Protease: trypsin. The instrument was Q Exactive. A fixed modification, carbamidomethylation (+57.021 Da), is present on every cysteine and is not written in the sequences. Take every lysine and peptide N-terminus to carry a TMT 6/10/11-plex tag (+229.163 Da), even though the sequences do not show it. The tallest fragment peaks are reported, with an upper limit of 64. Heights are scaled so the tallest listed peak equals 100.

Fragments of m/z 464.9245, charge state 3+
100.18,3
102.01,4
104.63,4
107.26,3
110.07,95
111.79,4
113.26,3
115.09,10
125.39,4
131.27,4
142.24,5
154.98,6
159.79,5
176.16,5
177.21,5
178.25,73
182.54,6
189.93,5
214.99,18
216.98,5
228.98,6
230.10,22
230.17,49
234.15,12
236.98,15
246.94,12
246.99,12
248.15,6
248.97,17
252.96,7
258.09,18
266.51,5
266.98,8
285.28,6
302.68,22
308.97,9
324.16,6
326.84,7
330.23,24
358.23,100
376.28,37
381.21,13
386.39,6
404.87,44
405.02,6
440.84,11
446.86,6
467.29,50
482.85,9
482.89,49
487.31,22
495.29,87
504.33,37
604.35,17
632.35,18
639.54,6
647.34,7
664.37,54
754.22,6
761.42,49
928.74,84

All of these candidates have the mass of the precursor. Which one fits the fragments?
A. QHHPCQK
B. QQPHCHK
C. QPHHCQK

A, i.e. QHHPCQK.

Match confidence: 99%
Interpreted peaks:
H immonium: 110.07
int(PC-CO): 230.10
intact tag: 230.17
b2^2+: 248.15
int(PC): 258.09
a1: 330.23
b1: 358.23
y1: 376.28
y4^2+: 381.21
a2: 467.29
y2-NH3: 487.31
b2: 495.29
y2: 504.33
a3: 604.35
b3: 632.35
y3-NH3: 647.34
y3: 664.37
y4: 761.42